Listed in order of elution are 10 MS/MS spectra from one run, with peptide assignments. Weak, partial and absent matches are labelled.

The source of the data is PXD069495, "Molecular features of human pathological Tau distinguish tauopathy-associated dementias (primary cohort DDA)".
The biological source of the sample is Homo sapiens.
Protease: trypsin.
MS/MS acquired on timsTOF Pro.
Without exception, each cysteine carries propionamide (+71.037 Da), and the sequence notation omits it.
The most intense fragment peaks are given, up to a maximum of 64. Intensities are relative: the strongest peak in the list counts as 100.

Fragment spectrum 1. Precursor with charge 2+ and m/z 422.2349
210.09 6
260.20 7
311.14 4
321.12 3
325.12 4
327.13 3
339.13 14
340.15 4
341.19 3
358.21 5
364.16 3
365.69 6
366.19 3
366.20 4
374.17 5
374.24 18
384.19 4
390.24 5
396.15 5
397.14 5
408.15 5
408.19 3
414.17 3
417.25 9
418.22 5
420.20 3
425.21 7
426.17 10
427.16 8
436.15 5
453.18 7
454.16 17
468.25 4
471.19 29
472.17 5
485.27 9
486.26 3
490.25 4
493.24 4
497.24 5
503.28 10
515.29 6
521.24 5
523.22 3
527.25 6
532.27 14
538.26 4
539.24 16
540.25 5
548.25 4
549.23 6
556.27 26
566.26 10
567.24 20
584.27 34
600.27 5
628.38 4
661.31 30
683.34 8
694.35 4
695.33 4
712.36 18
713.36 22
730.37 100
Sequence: IGST[-18.0106]ENLK
Posterior probability: 45%
Other contenders: IGS[-18.0106]TENLK (prob. 35%); IGSTE[-18.0106]NLK (prob. 10%)
The site of the modification is ambiguous.
Peak annotations, assuming the first: 260.20 [y2] | 341.19 [b4] | 365.69 [y7²⁺] | 374.24 [y3] | 414.17 [ST[-18.0106]EN internal] | 485.27 [y4-H2O] | 486.26 [y4-NH3] | 503.28 [y4] | 556.27 [a6] | 566.26 [b6-H2O] | 567.24 [b6-NH3] | 584.27 [b6] | 712.36 [y7-H2O] | 713.36 [y7-NH3] | 730.37 [y7]

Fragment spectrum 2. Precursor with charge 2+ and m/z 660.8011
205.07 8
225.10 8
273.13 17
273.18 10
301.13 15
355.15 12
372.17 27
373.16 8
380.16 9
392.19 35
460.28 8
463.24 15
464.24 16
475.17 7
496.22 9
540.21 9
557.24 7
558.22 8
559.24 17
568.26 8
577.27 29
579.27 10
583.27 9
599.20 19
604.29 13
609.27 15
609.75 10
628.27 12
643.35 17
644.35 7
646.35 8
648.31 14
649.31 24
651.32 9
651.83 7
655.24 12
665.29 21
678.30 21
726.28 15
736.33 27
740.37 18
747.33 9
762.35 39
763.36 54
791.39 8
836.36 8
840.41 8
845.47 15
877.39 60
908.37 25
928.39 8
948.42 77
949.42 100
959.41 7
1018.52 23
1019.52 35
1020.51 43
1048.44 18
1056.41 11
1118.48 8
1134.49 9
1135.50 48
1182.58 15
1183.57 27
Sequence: NAWADNANACAK with an M+1 precursor
Posterior probability: 99%
Other contenders: n/a
Peak annotations: 372.17 [b3] | 392.19 [y3] | 463.24 [y4] | 540.21 [b5-H2O] | 559.24 [y10-NH3²⁺] | 577.27 [y5] | 648.31 [y6] | 655.24 [b6-NH3] | 726.28 [b7-NH3] | 762.35 [y7] | 763.36 [y7+i] | 877.39 [y8] | 928.39 [b9] | 948.42 [y9] | 949.42 [y9+i] | 1134.49 [y10]

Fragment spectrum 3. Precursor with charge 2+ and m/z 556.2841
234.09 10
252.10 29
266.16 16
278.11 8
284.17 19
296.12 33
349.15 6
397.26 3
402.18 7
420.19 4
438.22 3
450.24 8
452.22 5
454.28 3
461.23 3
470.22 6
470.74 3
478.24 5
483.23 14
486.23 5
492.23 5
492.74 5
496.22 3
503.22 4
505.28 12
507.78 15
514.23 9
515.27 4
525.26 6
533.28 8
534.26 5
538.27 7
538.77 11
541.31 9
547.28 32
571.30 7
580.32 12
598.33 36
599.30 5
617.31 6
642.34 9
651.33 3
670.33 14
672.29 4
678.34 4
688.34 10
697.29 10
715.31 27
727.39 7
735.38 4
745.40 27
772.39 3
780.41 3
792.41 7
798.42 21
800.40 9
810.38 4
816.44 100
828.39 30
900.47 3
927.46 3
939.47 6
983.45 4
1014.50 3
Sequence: D[-18.0106]PTAFGSGIHK
Posterior probability: 55%
Other contenders: DPT[-18.0106]AFGSGIHK (prob. 35%)
The site of the modification is ambiguous.
Peak annotations, assuming the first: 266.16 [y2-H2O] | 278.11 [b3-H2O] | 284.17 [y2] | 296.12 [b3] | 349.15 [b4-H2O] | 397.26 [y3] | 450.24 [y9-H2O²⁺] | 454.28 [y4] | 483.23 [b10²⁺] | 486.23 [a5] | 496.22 [b5-H2O] | 507.78 [y10²⁺] | 514.23 [b5] | 541.31 [y5] | 547.28 [parent-H2O²⁺] | 580.32 [y6-H2O] | 598.33 [y6] | 697.29 [b8-H2O] | 715.31 [b8] | 727.39 [y7-H2O] | 745.40 [y7] | 798.42 [y8-H2O] | 800.40 [a9] | 810.38 [b9-H2O] | 816.44 [y8] | 828.39 [b9] | 900.47 [y9-NH3]

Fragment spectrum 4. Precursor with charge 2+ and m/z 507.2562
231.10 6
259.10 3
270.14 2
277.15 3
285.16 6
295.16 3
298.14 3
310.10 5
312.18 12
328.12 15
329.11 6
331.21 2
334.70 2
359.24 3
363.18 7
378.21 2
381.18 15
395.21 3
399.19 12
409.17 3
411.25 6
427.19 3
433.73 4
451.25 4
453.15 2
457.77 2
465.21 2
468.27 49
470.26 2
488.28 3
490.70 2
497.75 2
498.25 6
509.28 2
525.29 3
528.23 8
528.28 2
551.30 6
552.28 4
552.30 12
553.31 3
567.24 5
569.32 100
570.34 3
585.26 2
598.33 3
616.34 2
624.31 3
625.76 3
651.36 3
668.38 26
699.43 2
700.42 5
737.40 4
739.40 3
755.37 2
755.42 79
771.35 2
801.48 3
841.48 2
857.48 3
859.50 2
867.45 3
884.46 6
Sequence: EESVTGVHR
Posterior probability: 99%
Other contenders: n/a
Peak annotations: 231.10 [a2] | 259.10 [b2] | 285.16 [y5²⁺] | 295.16 [y2-NH3] | 312.18 [y2] | 328.12 [b3-H2O] | 334.70 [y6²⁺] | 378.21 [y7²⁺] | 395.21 [TGVH internal] | 411.25 [y3] | 427.19 [b4-H2O] | 433.73 [y8-H2O²⁺] | 451.25 [y4-NH3] | 468.27 [y4] | 498.25 [parent-H2O²⁺] | 528.23 [b5-H2O] | 551.30 [y5-H2O] | 552.28 [y5-NH3] | 569.32 [y5] | 585.26 [b6-H2O] | 651.36 [y6-NH3] | 668.38 [y6] | 737.40 [y7-H2O] | 755.42 [y7] | 867.45 [y8-NH3] | 884.46 [y8]

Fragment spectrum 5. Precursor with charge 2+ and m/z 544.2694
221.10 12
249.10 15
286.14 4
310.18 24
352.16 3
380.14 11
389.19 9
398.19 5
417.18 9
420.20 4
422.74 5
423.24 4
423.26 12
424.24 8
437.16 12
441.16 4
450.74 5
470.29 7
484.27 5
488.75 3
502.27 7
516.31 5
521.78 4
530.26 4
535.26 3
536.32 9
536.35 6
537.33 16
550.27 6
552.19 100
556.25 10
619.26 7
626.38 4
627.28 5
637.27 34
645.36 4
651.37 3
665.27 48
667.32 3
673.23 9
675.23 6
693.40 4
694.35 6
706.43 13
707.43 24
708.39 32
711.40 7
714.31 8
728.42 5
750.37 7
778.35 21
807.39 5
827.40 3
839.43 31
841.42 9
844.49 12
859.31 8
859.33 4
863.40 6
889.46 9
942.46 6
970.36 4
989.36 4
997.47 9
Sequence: [-18.0106]-EHMGDILYK
Posterior probability: 90%
Other contenders: n/a
Peak annotations: 221.10 [a2] | 249.10 [b2] | 286.14 [GDI internal] | 310.18 [y2] | 380.14 [b3] | 417.18 [MGDI internal] | 423.26 [y3] | 437.16 [b4] | 441.16 [HMGD internal] | 488.75 [y8²⁺] | 535.26 [parent-H2O²⁺] | 536.35 [y4] | 552.19 [b5] | 637.27 [a6] | 651.37 [y5] | 665.27 [b6] | 708.39 [y6] | 750.37 [a7] | 778.35 [b7] | 839.43 [y7]

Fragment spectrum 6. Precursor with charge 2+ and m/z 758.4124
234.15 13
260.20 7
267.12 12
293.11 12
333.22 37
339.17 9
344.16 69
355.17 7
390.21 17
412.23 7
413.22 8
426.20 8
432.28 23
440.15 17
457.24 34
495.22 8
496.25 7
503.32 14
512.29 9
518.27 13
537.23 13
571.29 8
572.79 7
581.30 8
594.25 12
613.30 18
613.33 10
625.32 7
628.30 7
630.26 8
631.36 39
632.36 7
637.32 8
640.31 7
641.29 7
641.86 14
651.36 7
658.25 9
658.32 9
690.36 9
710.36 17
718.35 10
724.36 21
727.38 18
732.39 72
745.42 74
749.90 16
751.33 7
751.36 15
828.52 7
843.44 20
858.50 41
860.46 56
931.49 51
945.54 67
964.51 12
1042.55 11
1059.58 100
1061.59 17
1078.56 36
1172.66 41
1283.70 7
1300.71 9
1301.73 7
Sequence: TNQLNSLNQAVVSK
Posterior probability: 99%
Other contenders: n/a
Peak annotations: 234.15 [y2] | 333.22 [y3] | 344.16 [b3] | 413.22 [NQAV internal] | 432.28 [y4] | 457.24 [b4] | 503.32 [y5] | 571.29 [b5] | 640.31 [b6-H2O] | 641.29 [b6-NH3] | 641.86 [y12-H2O²⁺] | 658.32 [b6] | 745.42 [y7] | 749.90 [parent-NH3²⁺] | 858.50 [y8] | 945.54 [y9] | 1042.55 [y10-NH3] | 1059.58 [y10] | 1172.66 [y11] | 1283.70 [y12-NH3] | 1300.71 [y12]

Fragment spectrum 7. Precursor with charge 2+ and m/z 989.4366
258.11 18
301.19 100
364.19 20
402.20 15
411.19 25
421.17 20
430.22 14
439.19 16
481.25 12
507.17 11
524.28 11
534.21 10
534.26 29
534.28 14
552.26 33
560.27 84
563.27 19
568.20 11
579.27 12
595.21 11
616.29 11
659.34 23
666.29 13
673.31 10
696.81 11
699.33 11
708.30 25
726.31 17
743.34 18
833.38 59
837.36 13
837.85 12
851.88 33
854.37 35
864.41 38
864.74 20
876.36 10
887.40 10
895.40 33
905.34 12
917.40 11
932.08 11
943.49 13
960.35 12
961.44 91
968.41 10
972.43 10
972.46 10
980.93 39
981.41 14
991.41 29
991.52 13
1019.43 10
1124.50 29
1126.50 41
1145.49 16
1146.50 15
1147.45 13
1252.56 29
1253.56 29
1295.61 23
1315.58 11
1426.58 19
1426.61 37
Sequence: unknown

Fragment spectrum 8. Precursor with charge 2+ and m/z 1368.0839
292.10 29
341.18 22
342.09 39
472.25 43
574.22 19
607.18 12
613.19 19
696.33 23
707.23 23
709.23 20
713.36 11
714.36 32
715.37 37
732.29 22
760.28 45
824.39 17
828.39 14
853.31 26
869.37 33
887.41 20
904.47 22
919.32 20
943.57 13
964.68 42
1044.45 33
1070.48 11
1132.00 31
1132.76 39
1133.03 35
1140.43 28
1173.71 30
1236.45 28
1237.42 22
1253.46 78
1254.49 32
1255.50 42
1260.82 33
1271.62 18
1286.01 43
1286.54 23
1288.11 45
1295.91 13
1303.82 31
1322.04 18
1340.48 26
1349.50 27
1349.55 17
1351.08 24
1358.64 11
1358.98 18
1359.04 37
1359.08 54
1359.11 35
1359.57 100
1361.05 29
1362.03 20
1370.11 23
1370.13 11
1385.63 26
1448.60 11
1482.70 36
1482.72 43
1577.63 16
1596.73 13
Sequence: NDQDTWDYTNPN[+0.9840]LSGQGDPGSNPNK
Posterior probability: 85%
Other contenders: n/a
Peak annotations: 341.18 [y3-NH3] | 472.25 [y4] | 574.22 [b5] | 696.33 [y7-NH3] | 713.36 [y7] | 760.28 [b6] | 828.39 [y8] | 1070.48 [y11] | 1132.00 [y21²⁺] | 1236.45 [b10-NH3] | 1253.46 [b10] | 1359.08 [parent-H2O²⁺] | 1359.57 [parent-NH3²⁺] | 1385.63 [y14] | 1482.70 [y15] | 1596.73 [y16]

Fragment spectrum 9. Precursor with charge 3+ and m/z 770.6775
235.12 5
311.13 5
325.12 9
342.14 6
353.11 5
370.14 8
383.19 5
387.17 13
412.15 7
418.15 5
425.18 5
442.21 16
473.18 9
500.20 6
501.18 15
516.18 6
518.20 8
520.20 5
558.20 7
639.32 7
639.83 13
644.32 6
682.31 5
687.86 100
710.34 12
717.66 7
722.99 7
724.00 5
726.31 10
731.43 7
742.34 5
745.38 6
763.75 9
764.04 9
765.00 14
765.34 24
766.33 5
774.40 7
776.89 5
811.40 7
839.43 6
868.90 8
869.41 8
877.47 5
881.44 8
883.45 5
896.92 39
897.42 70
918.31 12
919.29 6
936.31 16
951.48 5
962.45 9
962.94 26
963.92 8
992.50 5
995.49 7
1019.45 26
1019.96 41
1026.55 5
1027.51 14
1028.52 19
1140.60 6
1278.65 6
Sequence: SGQNMGDMDPHIFAVAEEAYK
Posterior probability: 90%
Other contenders: n/a
Peak annotations: 235.12 [PH internal] | 370.14 [b4-NH3] | 387.17 [b4] | 500.20 [b5-H2O] | 501.18 [b5-NH3] | 518.20 [b5] | 558.20 [b6-NH3] | 639.32 [y11²⁺] | 687.86 [y12²⁺] | 710.34 [y6] | 745.38 [y13²⁺] | 765.00 [parent-NH3³⁺] | 896.92 [y16²⁺] | 897.42 [y16²⁺+i] | 918.31 [b9-H2O] | 919.29 [b9-NH3] | 936.31 [b9] | 962.45 [y17²⁺] | 1019.45 [y18²⁺] | 1019.96 [y18²⁺+i] | 1027.51 [y9] | 1140.60 [y10]

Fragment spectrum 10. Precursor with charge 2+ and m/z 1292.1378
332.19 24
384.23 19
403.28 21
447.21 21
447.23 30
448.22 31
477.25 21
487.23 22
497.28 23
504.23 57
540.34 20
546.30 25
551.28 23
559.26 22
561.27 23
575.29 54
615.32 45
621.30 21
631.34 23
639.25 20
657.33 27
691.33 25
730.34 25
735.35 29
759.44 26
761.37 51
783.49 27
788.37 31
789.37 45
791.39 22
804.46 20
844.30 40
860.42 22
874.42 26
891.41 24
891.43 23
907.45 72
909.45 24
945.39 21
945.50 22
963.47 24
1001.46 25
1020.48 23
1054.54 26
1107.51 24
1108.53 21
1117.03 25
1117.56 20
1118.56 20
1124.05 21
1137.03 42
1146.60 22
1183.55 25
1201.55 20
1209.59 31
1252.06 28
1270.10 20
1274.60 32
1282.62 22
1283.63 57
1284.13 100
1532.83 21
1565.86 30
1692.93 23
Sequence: not identified